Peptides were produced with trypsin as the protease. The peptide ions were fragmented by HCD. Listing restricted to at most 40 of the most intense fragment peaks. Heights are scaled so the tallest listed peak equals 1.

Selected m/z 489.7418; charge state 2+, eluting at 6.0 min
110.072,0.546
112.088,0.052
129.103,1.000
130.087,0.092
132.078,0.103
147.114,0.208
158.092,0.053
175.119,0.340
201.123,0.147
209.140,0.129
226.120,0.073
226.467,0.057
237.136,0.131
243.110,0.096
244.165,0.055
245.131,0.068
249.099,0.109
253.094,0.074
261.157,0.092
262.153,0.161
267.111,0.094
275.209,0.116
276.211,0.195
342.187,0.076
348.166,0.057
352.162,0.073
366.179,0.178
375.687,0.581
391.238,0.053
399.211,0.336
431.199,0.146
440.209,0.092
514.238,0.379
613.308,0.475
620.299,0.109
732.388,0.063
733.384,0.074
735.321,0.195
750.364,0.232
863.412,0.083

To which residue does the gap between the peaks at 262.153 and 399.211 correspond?
Here the gap is 137.058, a match for histidine (H) with its residue mass of 137.059.

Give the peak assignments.
y1 +R 175.119, y2 +S 262.153, y3 +H 399.211, y4 +D 514.238, y5 +V 613.308, y6 +H 750.364, y6^2 375.687, y7^2 +E 440.209, b3 +VEH 366.179, y1-NH3 158.092, y7-H2O^2 431.199, b3-H2O 348.166, a2 201.123, int. HV-CO 209.140, int. HV 237.136, int. EH-H2O 249.099, int. DH 253.094, int. EH 267.111, int. HVD 352.162, imm(H) 110.072, imm(R-NH3) 112.088

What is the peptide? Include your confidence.
- VEHVDHSR, very high, 99%

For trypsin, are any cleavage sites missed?
Zero missed sites.

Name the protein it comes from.
monodehydroascorbate reductase (NADH) (A0A3B6I1X3), residues 313 to 320; it is shared, with other genes numbering 2.

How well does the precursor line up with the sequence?
Compared with the calculated m/z (489.7412), the error amounts to +1.2 ppm.